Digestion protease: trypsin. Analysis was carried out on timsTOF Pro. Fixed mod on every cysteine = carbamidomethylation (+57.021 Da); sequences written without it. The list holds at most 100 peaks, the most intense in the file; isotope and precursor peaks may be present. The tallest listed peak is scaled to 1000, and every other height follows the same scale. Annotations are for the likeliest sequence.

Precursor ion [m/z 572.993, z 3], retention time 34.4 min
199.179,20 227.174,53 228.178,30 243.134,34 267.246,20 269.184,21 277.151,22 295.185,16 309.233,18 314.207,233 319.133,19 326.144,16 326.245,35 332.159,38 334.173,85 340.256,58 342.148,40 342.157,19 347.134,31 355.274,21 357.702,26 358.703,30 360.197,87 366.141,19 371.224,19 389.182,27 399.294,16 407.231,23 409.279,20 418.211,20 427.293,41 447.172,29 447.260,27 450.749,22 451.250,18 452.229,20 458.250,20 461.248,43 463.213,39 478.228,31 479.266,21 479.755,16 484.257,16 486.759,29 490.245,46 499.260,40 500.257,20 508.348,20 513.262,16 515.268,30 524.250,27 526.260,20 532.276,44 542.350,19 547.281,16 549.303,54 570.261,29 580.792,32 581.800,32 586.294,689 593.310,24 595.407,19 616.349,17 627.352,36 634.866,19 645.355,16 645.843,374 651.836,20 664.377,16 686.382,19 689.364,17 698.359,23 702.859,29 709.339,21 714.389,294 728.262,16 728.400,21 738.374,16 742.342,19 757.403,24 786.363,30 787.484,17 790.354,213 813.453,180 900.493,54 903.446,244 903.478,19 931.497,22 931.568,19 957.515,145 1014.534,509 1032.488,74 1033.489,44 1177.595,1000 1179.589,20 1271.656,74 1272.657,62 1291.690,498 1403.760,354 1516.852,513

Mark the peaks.
ion	m/z
int(LI-CO)	199.179
int(LI)	227.174
b3+	314.207
int(VLI)	326.245
int(LYG)	334.173
y6++	357.702
y3+	360.197
a4+	399.294
y7++	407.231
b4-H2O+	409.279
b4+	427.293
int(ILYG)	447.260
y8++	450.749
y8++ isotope	451.250
y9++	479.266
y10-NH3++	499.260
y11-NH3++	580.792
y5+	586.294
y12++	645.843
y6+	714.389
y7+	813.453
y8+	900.493
y9+	957.515
y10+	1014.534
y11+	1177.595
y13+	1403.760
y14+	1516.852

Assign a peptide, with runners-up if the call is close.
TVLILYGGSVKPENAR
Match probability: 0.99
Competing matches: n/a

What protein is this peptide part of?
Triosephosphate isomerase (tpiA, Q9A733), residues 208 to 223.

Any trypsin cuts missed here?
It has none.

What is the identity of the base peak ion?
The peak at m/z 1177.595 comes from y11+, that is, the last 11 residues (YGGSVKPENAR), charge 1+.